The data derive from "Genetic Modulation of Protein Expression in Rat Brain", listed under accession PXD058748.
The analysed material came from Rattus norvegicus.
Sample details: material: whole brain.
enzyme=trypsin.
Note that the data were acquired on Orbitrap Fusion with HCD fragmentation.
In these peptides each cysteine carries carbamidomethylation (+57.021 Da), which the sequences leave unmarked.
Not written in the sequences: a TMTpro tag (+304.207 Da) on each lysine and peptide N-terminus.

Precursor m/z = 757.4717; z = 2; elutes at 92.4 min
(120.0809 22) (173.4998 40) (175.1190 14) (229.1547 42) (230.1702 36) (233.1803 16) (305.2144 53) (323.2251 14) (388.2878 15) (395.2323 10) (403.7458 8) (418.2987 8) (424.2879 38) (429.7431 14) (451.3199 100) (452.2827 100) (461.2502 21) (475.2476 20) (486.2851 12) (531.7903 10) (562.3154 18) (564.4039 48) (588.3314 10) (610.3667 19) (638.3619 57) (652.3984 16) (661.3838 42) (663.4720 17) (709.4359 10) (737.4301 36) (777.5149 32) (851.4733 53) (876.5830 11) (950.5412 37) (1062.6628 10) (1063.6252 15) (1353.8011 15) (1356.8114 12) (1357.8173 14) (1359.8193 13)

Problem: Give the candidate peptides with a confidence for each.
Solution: FWVNVIK 99%

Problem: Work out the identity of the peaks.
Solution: 452.2827 (b1), 451.3199 (y1), 638.3619 (b2), 851.4733 (b4), 305.2144 (tag ion), 564.4039 (y2), 424.2879 (a1), 950.5412 (b5), 737.4301 (b3), 777.5149 (y4), 120.0809 (imm F), 610.3667 (a2), 663.4720 (y3), 1063.6252 (b6), 876.5830 (y5), 709.4359 (a3), 1062.6628 (y6)

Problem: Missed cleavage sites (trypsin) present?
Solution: No.

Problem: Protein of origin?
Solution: Plexin-A3 (Plxna3, D3ZPX4), residues 1725 to 1731; the same sequence is also encoded elsewhere (other genes: 2).